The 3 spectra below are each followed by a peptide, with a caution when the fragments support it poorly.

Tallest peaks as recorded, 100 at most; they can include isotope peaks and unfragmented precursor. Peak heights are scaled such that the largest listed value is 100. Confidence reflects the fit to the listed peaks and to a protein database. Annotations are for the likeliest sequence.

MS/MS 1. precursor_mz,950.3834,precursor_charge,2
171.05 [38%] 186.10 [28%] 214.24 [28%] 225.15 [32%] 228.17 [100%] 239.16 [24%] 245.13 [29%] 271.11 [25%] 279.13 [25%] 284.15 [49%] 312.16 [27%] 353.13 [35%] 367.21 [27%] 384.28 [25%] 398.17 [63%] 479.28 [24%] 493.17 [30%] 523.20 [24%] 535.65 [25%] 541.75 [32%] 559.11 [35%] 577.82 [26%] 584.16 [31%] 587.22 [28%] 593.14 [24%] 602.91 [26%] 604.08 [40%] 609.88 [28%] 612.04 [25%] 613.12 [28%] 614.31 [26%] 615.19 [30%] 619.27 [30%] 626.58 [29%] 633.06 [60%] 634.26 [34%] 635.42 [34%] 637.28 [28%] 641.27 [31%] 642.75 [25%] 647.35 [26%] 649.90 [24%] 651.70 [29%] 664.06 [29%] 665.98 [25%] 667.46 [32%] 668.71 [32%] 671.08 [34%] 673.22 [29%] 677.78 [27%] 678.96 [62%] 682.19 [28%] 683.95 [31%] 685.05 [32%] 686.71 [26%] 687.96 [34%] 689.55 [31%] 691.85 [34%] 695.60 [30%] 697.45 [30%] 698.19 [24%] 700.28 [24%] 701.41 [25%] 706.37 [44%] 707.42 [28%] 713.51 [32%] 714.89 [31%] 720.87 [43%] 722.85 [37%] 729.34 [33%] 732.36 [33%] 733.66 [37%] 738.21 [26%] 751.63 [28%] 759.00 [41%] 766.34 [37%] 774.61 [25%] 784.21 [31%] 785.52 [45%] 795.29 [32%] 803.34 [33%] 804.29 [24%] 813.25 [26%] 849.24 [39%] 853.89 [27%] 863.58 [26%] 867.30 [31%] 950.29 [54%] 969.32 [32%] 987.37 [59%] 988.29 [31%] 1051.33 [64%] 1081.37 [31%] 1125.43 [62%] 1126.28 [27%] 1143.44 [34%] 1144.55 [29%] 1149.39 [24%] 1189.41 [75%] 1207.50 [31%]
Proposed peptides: none found

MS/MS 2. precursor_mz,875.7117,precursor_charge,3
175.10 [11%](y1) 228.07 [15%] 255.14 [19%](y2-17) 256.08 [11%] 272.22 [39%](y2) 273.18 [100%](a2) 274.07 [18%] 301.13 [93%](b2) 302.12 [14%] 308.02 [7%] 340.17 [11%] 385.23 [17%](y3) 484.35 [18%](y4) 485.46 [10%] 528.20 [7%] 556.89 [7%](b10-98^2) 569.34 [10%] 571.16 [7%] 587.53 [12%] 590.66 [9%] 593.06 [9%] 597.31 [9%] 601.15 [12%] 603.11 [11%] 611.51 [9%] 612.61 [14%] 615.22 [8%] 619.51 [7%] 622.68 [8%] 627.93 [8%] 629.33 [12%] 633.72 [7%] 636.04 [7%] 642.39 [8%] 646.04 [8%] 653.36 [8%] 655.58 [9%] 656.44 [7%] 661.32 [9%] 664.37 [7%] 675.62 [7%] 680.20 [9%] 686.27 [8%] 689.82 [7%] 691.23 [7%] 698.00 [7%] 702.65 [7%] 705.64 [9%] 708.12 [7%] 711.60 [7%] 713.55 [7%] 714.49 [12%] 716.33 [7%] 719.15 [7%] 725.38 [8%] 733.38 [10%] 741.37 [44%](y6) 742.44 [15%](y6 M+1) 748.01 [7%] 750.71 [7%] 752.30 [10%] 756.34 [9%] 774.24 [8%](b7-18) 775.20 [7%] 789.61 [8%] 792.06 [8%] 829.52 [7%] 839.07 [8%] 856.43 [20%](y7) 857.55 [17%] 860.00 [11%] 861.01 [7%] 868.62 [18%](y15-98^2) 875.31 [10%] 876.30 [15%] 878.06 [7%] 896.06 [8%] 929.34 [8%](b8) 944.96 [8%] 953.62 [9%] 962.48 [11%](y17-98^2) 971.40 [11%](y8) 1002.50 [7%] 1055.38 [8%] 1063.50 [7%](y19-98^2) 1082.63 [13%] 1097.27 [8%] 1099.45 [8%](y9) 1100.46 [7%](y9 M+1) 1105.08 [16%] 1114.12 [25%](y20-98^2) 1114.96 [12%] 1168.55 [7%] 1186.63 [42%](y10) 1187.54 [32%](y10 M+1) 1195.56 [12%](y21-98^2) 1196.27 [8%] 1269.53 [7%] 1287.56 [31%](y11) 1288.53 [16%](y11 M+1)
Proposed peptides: {"HYTSDTSHS[Phospho]NKTSQDDQEVIPR": 0.90}
Formula: C104H162N33O45P
Calculated mass: 2624.1140 Da
Matched intensity: 47%
Order not shown by the fragments: H1-Y2, T3-H8, S9-K11, Q17-E18

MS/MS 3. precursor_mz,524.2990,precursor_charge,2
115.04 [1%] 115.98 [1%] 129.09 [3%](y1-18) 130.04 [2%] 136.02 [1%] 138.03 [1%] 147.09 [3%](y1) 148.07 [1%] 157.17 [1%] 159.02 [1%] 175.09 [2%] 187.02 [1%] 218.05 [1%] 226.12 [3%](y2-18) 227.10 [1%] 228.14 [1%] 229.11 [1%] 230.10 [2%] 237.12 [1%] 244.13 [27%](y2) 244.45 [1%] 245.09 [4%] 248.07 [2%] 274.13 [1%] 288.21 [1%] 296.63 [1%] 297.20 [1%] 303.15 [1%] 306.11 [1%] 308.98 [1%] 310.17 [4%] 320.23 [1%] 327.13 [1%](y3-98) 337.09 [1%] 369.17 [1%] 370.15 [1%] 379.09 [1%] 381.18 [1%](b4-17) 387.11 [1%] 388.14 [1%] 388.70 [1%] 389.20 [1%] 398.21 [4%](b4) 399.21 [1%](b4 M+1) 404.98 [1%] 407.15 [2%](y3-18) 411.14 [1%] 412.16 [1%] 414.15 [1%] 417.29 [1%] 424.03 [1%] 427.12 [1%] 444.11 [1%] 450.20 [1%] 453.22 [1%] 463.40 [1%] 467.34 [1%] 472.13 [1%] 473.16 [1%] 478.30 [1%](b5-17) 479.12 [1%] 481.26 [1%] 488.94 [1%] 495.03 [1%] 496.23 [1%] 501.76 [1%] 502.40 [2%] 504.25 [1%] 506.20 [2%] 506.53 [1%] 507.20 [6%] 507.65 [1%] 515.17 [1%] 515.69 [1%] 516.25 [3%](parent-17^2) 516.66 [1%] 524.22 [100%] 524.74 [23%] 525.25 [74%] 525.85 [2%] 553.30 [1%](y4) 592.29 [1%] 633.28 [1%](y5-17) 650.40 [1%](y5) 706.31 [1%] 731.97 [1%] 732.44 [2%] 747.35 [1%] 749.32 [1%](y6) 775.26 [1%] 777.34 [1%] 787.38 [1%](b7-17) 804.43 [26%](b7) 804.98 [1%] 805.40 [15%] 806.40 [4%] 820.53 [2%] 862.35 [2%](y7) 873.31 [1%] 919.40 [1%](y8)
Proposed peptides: {"KGLVPKT[Phospho]PK": 0.99}
Formula: C45H83N12O14P
Calculated mass: 1046.5889 Da
Matched intensity: 21%
Order not shown by the fragments: K6-T7

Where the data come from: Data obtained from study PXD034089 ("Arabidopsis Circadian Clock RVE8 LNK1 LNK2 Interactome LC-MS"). Source species: Arabidopsis thaliana. Affinity purification-mass spectrometry was used to find time-of-day-specific protein interactors of the Arabidopsis circadian clock proteins RVE8, LNK1 and LNK2. HFC-tagged baits were purified from 10-day-old seedlings harvested at ZT5 and ZT9 under 12 h light:12 h dark cycles. YFP-COR27 and GFP-COR28 were also purified at ZT9. 5 g seedling tissue; anti-FLAG IP then His/NTA purification (HFC baits) or GFP-TRAP (COR27/28); on-bead trypsin digestion, C18 cleanup; 2 h gradient on 75 µm x 50 cm PepMap C18, Orbitrap Fusion Lumos DDA with HCD/ion trap MS2. What were the spectra measured on? Orbitrap Fusion Lumos. The fragment scans are low resolution (about ±0.5 m/z).